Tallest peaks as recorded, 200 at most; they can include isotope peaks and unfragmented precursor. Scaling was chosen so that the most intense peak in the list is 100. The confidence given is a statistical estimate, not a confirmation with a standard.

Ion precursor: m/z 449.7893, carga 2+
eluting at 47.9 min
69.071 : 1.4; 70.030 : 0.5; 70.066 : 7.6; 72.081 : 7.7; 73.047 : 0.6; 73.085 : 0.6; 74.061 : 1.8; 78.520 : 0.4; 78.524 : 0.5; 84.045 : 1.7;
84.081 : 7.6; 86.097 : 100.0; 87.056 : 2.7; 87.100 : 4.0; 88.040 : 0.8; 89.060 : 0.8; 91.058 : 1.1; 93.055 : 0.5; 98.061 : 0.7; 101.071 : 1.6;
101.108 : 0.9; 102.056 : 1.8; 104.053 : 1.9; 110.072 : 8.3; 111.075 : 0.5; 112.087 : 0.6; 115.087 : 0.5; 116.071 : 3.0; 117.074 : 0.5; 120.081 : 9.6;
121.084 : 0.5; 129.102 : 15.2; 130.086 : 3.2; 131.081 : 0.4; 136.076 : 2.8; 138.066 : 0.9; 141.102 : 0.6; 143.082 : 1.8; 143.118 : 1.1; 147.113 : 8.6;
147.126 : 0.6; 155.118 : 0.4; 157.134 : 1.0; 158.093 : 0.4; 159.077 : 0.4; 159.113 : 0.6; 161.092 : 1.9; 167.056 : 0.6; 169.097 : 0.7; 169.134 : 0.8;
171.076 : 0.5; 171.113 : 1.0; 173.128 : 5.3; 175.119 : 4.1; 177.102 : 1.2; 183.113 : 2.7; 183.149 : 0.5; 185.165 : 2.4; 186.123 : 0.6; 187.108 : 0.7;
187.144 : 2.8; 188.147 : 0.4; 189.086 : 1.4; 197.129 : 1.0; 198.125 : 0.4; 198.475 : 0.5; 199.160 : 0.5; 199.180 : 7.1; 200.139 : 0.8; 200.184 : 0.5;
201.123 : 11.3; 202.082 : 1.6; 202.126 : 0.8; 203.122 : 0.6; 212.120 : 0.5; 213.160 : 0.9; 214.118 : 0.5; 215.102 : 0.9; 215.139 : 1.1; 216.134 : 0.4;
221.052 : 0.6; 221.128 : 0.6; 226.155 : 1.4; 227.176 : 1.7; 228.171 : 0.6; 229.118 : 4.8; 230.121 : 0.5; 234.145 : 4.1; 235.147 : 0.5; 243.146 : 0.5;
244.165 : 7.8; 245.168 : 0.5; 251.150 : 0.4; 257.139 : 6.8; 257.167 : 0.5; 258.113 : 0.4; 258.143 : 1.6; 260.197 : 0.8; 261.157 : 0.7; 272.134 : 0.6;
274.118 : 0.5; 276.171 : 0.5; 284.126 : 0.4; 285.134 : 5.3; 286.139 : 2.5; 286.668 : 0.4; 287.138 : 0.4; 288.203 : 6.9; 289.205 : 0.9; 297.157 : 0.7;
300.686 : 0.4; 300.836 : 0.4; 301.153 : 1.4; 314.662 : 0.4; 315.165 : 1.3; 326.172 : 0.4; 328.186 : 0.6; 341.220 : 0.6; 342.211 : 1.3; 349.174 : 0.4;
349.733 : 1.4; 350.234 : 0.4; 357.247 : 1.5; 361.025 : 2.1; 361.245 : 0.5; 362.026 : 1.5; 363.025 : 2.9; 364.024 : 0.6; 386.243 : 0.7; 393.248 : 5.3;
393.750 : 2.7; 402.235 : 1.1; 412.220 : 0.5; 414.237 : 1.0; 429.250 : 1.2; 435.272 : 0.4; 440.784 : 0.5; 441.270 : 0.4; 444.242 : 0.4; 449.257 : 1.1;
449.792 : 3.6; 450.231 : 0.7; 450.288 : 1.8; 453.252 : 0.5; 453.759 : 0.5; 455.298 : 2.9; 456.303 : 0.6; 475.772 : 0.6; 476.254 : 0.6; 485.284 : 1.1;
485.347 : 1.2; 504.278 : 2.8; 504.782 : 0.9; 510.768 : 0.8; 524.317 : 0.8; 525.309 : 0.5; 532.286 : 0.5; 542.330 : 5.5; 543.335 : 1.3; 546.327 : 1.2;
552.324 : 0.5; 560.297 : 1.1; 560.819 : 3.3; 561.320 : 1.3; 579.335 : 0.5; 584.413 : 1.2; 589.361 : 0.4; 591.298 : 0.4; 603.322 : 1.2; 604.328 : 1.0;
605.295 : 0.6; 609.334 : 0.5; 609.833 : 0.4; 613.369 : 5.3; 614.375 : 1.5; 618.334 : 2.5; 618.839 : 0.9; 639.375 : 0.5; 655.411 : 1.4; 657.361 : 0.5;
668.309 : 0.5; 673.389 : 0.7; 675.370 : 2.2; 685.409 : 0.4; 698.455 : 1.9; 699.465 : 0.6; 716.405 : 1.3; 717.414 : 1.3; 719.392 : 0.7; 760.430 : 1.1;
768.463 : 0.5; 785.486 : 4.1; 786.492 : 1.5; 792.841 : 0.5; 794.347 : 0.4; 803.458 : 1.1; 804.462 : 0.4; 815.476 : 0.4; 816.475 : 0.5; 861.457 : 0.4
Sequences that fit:
1. ISNVKIPK | 99%
Elemental formula: C41H75N11O11 | Calculated monoisotopic mass: 897.5648 Da | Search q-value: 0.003 | From protein: Large ribosomal subunit protein eL6 (RPL6, Q02878) | Protein positions: 203-210 | Order not fixed by the main ion series: none
Fragment ions:
70.066	immonium P
72.081	immonium V
73.085	immonium V+i
84.081	immonium K-NH3
86.097	immonium L/I
87.056	immonium N
87.100	immonium L/I+i
101.108	immonium K
129.102	y(1)-H2O
130.086	y(1)-NH3
147.113	y(1)
173.128	a(2)
183.113	b(2)-H2O
186.123	int. NV-CO
201.123	b(2)
202.082	int. SN
202.126	b(2)+i
214.118	int. NV
226.155	y(2)-H2O
228.171	int. VK
244.165	y(2)
245.168	y(2)+i
297.157	b(3)-H2O
301.153	int. SNV
315.165	b(3)
341.220	y(6)-NH3²⁺
342.211	int. NVK
349.733	y(6)²⁺
350.234	y(6)²⁺+i
357.247	y(3)
393.248	y(7)²⁺
393.750	y(7)²⁺+i
414.237	b(4)
440.784	precursor-H2O²⁺
449.792	precursor²⁺
455.298	int. NVKI
456.303	int. NVKI+i
485.347	y(4)
524.317	b(5)-H2O
525.309	b(5)-NH3
542.330	b(5)
543.335	b(5)+i
584.413	y(5)
655.411	b(6)
698.455	y(6)
768.463	y(7)-NH3
785.486	y(7)
786.492	y(7)+i

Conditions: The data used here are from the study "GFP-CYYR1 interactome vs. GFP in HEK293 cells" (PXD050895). The sample was sourced from Homo sapiens. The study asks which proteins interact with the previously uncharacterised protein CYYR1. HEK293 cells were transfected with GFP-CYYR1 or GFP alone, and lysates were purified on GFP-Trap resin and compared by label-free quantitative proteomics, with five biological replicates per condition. Recorded for this sample: strain: HEK293; material: cell lysate; extract: GFP-Trap affinity pull-down. Proteins were digested with trypsin. The instrument in this experiment was Q Exactive HF-X; ions were fragmented by HCD.